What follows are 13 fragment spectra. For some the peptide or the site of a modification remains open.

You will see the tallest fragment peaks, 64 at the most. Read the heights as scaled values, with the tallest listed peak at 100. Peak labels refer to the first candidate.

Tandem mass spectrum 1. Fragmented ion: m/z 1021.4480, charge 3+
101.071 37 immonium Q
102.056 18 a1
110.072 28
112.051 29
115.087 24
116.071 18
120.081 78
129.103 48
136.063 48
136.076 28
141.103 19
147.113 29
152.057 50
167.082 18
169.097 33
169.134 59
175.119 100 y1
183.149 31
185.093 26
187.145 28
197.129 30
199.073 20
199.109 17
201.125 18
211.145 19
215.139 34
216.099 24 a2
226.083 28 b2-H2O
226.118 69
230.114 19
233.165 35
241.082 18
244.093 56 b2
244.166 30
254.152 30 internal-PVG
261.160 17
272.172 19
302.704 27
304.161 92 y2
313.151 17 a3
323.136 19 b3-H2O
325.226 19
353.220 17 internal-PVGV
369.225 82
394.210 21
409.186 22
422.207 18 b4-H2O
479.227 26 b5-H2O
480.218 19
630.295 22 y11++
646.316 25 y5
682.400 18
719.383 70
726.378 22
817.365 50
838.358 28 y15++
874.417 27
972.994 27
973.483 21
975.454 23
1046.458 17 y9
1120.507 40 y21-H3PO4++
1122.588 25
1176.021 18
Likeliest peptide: ENPVGVQPAVS(+79.97)LDGEDDGRPGMDQVDER at M+1
Certainty: 0.90
Mods: phosphorylation on S11
Elemental formula: C121H194N37O52PS
Observed mass: 3061.322 Da (M+1 peak)

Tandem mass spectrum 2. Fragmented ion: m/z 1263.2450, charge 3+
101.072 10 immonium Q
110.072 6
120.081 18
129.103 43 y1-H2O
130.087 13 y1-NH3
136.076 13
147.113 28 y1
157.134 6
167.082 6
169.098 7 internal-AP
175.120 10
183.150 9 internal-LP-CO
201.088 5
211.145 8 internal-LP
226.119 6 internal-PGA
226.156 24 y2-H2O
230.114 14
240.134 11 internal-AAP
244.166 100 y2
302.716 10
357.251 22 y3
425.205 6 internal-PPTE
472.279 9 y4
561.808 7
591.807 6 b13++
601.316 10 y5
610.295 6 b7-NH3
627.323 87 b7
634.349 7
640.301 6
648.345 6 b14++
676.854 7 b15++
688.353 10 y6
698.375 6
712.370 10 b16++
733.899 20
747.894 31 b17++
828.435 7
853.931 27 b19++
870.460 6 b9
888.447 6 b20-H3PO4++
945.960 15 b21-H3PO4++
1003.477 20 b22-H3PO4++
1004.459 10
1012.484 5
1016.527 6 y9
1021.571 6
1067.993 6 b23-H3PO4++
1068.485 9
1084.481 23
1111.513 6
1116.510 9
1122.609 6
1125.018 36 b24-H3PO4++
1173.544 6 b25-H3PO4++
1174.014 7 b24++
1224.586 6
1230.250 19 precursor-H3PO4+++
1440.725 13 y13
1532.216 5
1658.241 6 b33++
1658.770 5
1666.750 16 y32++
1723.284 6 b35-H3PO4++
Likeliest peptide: RGIGAGDSRPGASLGAAPDS(+79.97)DDENPPTESQLSEDLPK at M+1
Certainty: 0.99
Mods: phosphorylation on S20
Elemental formula: C152H245N46O65P
Organism: Neurospora crassa
Observed mass: 3786.713 Da (M+1 peak)

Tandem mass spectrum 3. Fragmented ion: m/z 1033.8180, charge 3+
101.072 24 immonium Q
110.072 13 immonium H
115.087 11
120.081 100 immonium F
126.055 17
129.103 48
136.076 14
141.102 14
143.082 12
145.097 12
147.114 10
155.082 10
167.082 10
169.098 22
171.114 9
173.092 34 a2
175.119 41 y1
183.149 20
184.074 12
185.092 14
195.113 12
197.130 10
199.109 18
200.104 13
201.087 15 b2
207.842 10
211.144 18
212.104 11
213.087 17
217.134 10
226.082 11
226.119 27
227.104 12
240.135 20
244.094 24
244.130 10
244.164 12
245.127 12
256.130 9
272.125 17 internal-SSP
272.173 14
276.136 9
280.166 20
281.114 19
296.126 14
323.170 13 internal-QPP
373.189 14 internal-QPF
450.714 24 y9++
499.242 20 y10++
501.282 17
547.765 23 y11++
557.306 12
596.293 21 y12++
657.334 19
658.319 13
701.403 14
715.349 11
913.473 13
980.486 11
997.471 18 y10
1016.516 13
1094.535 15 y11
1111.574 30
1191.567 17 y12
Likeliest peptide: EALS(+79.97)AFSSPHVSIQPFQPPPPPNSASGDR at M+2
Certainty: 0.25
Also possible: EALSAFSS(+79.97)PHVSIQPFQPPPPPNSASGDR at M+2 [0.20]; EALSAFS(+79.97)SPHVSIQPFQPPPPPNSASGDR at M+2 [0.10]
The peaks do not settle the modification site.
Observed mass: 3098.432 Da (M+2 peak)

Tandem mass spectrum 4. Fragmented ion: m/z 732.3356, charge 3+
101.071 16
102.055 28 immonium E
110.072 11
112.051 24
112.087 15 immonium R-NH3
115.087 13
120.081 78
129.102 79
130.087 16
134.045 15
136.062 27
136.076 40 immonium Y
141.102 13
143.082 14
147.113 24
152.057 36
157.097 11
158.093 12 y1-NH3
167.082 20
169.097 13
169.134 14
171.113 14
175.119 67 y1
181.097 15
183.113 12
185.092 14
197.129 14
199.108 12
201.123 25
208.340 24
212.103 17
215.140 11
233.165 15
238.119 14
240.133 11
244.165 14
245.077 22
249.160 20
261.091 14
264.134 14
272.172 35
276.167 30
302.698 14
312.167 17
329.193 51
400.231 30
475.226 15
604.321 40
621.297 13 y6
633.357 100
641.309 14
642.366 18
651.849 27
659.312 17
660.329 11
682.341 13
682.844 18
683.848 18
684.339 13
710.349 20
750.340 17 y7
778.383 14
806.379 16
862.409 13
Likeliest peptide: KY(+79.97)ESSLGVSTPTLESTNGSR at M+2
Certainty: 0.15
Also possible: TGPDAAAQGM(+15.99)GGGARGSISSESSK [0.10]; KYESSLGVST(+79.97)PTLESTNGSR at M+2 [0.10]; KYESSLGVS(+79.97)TPTLESTNGSR at M+2 [0.10]
Observed mass: 2193.985 Da (M+2 peak)

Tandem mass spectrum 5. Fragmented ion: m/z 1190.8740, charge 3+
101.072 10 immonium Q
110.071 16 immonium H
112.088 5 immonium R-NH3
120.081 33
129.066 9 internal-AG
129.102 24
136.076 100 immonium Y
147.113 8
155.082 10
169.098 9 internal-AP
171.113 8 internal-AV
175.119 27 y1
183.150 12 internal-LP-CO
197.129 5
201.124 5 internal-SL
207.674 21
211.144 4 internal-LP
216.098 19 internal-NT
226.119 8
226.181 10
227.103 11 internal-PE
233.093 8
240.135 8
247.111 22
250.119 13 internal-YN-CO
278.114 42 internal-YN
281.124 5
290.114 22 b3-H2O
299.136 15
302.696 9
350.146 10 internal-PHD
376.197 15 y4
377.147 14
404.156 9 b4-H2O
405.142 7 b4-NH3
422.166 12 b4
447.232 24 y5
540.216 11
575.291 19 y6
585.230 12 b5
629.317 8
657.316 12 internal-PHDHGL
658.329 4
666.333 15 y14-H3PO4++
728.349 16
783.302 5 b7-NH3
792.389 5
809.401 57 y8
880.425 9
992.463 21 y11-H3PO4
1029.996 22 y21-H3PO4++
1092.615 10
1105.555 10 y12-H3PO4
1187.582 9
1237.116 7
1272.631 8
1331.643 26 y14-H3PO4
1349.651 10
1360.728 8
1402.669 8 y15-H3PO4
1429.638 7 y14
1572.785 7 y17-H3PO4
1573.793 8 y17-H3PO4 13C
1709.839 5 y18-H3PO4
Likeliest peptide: GSYNYNTQAVNSLPHDHGLAPEIGGS(+79.97)PHQAGSGR at M+2
Certainty: 0.90
Mods: phosphorylation on S26
Elemental formula: C148H223N48O54P
Organism: Neurospora crassa
Observed mass: 3569.600 Da (M+2 peak)

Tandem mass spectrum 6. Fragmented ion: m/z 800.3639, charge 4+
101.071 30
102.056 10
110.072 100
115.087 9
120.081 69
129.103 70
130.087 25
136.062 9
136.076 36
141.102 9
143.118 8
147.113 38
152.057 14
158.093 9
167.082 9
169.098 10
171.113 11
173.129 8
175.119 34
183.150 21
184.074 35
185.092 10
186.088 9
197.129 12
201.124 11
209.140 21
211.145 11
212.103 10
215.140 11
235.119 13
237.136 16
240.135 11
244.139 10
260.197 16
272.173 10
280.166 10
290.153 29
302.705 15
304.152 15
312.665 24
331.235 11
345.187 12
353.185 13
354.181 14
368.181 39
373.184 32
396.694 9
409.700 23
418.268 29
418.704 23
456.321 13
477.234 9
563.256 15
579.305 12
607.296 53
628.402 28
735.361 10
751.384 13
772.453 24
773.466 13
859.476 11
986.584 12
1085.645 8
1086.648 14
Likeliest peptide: none found
Observed mass: 3197.426 Da

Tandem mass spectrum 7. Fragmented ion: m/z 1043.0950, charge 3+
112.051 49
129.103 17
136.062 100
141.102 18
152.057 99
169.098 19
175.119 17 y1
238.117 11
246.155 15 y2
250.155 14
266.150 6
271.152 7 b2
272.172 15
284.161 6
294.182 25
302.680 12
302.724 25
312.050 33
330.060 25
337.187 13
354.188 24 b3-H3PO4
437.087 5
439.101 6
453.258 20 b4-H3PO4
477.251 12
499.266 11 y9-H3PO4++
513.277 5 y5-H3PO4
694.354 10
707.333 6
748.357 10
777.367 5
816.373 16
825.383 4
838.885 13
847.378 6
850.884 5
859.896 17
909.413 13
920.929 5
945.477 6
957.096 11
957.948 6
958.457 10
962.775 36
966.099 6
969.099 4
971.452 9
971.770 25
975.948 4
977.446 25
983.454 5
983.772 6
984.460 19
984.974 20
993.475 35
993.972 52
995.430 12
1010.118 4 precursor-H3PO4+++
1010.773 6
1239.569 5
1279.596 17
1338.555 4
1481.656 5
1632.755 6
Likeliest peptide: RNT(+79.97)VGTEEEPDESTAGYDEQARPTS(+79.97)AR at M+1
Certainty: 0.50
Also possible: RNT(+79.97)VGT(+79.97)EEEPDESTAGYDEQARPTSAR at M+1 [0.15]; RNT(+79.97)VGTEEEPDESTAGYDEQARPT(+79.97)SAR at M+1 [0.10]
The peaks do not settle the modification site.
Observed mass: 3126.263 Da (M+1 peak)

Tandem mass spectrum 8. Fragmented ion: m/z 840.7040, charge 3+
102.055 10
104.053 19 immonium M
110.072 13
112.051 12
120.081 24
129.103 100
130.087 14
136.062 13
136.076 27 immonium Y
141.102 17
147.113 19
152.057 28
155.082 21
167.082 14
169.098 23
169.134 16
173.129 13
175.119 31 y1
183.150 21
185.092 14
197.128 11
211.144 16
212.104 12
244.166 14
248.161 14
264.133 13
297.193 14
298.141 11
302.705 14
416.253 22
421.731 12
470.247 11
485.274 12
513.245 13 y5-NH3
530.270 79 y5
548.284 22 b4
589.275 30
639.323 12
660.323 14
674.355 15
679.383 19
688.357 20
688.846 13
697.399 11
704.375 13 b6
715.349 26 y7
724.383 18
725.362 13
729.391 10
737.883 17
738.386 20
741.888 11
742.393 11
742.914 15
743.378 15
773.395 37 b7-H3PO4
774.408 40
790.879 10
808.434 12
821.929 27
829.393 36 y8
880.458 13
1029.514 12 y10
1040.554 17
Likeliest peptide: RLYDGVS(+79.97)PSTSMDSINGQPSGNR at M+2
Certainty: 0.80
Observed mass: 2519.090 Da (M+2 peak)

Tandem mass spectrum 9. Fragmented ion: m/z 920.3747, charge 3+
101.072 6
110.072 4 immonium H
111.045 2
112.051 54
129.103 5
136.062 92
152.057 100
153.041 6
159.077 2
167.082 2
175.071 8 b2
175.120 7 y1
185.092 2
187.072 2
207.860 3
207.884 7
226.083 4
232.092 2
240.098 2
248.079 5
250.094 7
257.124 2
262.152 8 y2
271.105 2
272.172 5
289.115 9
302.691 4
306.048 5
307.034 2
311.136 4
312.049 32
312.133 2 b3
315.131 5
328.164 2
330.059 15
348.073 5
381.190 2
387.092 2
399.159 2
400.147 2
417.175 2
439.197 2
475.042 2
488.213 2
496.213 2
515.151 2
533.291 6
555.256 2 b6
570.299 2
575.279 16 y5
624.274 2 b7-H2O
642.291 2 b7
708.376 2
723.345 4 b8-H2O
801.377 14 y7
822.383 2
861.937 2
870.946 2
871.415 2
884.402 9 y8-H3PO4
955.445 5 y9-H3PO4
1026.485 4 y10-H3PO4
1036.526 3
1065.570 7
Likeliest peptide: SSHTAASVTEDNDATM(+15.99)AAT(+79.97)PEPSESR at M+1
Certainty: 0.90
Mods: oxidation on M16 and phosphorylation on T19
Elemental formula: C105H169N32O51PS
Organism: Neurospora crassa
Observed mass: 2758.102 Da (M+1 peak)

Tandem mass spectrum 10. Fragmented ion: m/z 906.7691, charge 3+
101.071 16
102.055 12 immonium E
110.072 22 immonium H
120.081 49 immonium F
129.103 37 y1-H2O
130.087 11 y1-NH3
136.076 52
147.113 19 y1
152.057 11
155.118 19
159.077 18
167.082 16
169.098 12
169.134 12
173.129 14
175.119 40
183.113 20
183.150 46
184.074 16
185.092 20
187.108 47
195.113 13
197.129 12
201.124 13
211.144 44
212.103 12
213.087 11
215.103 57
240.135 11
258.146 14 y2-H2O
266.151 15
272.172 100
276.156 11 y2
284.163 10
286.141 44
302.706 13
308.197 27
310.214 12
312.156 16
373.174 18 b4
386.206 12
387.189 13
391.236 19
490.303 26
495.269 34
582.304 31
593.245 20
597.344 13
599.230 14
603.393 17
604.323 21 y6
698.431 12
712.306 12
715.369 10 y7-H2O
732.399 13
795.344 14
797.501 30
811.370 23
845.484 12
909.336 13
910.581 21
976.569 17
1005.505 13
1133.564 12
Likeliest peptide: TSSPLAHFESRPLVS(+79.97)SHAESGLAEK at M+1
Certainty: 0.25
Also possible: TSSPLAHFESRPLVSS(+79.97)HAESGLAEK at M+1 [0.20]; TSS(+79.97)PLAHFESRPLVSSHAESGLAEK at M+1 [0.05]
The peaks do not settle the modification site.
Observed mass: 2717.285 Da (M+1 peak)

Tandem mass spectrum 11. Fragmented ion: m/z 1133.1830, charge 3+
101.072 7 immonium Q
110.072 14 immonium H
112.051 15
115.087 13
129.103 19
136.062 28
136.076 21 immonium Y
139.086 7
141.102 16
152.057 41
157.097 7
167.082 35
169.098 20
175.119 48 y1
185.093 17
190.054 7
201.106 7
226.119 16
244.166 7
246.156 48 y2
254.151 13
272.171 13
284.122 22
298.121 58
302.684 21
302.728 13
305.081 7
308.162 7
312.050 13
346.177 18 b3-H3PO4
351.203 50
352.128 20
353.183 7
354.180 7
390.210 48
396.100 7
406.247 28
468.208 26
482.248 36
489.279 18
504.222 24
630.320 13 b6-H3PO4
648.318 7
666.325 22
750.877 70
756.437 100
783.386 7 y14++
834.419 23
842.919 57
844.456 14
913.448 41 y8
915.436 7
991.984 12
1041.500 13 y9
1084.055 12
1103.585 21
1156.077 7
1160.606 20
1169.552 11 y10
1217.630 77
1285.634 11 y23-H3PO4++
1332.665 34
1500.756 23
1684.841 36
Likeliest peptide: IYS(+79.97)VGQPYPPRLS(+79.97)PDTSAHQQPAQQQDAR at M+2
Certainty: 0.60
Also possible: IYS(+79.97)VGQPYPPRLSPDTS(+79.97)AHQQPAQQQDAR at M+2 [0.10]
The peaks do not settle the modification site.
Observed mass: 3396.527 Da (M+2 peak)

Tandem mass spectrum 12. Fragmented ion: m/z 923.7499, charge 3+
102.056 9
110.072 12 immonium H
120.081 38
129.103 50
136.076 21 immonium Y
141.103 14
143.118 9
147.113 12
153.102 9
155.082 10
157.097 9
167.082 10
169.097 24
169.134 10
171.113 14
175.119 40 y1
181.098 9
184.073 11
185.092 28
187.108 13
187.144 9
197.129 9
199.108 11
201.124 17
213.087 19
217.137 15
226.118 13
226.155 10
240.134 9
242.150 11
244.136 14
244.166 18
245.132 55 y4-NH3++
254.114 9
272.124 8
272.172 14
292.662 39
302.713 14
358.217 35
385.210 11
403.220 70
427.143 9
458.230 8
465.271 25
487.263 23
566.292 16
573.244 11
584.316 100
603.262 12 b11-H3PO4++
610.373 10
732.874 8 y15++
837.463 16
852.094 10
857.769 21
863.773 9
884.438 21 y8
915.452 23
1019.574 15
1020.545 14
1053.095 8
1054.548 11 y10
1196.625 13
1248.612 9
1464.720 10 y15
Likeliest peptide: RS(+79.97)RT(+79.97)PMTGQGAPAGGQGIGYTGPPHR at M+2
Certainty: 0.30
Also possible: RSRT(+79.97)PMT(+79.97)GQGAPAGGQGIGYTGPPHR at M+2 [0.15]; RS(+79.97)RTPMT(+79.97)GQGAPAGGQGIGYTGPPHR at M+2 [0.10]; LGAVSGGS(+79.97)GWAFGSGMPMGGSPGVPPGSAR at M+1 [0.05]
Observed mass: 2768.228 Da (M+2 peak)

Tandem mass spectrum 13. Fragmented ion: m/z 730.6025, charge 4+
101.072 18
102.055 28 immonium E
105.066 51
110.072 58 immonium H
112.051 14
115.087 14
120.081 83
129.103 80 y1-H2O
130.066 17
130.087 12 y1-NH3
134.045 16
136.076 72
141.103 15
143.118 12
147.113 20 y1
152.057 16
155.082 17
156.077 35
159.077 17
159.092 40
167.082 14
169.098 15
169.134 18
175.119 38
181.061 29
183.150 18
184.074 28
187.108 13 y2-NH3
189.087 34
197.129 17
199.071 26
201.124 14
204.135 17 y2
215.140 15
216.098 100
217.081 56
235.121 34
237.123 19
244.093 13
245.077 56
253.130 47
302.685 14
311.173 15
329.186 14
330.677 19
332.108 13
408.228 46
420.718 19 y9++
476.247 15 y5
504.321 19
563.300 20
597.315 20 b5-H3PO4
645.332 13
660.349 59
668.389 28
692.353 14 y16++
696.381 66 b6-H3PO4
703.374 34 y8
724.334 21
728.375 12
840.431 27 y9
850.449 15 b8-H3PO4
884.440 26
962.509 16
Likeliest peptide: KRENS(+79.97)VPGPSSSSAASASGGAIHGAVNGTGK at M+1
Certainty: 0.80
Observed mass: 2918.381 Da (M+1 peak)

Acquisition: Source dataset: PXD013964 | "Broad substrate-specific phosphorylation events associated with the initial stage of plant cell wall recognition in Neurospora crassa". This sample is of Neurospora crassa origin. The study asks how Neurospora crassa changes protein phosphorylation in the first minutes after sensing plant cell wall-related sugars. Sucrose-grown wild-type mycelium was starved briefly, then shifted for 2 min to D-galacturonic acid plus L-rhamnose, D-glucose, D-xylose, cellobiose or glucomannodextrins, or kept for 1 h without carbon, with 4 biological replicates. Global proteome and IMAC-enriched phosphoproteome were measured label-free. The protein sample was treated with trypsin for digestion. The instrument was Q Exactive.